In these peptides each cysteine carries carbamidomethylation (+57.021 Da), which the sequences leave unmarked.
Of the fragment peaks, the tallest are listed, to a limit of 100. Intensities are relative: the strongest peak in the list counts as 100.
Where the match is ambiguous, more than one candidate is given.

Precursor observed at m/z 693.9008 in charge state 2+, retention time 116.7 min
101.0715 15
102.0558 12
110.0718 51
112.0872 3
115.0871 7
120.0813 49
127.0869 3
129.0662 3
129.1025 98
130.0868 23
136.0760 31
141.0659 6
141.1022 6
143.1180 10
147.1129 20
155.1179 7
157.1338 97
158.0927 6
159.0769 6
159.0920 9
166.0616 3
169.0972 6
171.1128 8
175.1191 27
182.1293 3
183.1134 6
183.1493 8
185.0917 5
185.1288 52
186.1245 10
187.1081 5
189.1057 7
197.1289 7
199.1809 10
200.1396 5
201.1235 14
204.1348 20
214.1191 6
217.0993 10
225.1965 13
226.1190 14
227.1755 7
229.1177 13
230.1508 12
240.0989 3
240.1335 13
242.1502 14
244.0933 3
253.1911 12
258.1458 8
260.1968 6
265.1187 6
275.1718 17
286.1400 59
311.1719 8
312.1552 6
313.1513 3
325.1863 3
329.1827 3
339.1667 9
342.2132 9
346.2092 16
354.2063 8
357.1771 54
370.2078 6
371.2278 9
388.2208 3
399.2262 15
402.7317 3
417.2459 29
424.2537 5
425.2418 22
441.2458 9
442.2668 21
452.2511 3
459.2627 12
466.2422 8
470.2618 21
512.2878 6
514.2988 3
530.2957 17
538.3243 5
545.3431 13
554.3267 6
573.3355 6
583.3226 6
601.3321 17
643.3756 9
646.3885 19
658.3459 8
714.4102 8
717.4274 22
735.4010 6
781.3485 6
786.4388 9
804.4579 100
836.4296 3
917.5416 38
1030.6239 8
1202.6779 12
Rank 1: ALGDLISATKAAAGK, 99%
Chemical formula: C60H107N17O20
Monoisotopic mass: 1385.7878 Da
Intensity explained: 64%
Bonds covered: 13 of 14
Source protein: Talin-1 (TLN1, Q9Y490)
Taxon: Homo sapiens
Measured neutral mass: 1385.787 Da
Assigned peaks:
147.1129 y1
204.1348 y2
275.1718 y3
346.2092 y4
417.2459 y5
545.3431 y6
646.3885 y7
717.4274 y8
804.4579 y9
402.7317 y9^2
917.5416 y10
1030.6239 y11
573.3355 y12^2
1202.6779 y13
185.1288 b2
242.1502 b3
357.1771 b4
470.2618 b5
129.1025 y1-H2O
130.0868 y1-NH3
186.1245 y2-H2O
187.1081 y2-NH3
258.1458 y3-NH3
329.1827 y4-NH3
339.1667 b4-H2O
452.2511 b5-H2O
157.1338 a2
442.2668 a5
101.0715 int AG-CO
129.0662 int AG
141.0659 int SA-H2O
143.1180 int LG-CO
159.0769 int SA
171.1128 int LG
183.1134 int IS-H2O
199.1809 int LI-CO
200.1396 int KA
201.1235 int IS
214.1191 int AAA
227.1755 int LI
229.1177 int DL
230.1508 int TK
286.1400 int LGD
342.2132 int KAAA
388.2208 int SATK
399.2262 int LGDL

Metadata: Origin (species): Homo sapiens. Digest: trypsin. The peptide ions were fragmented by HCD.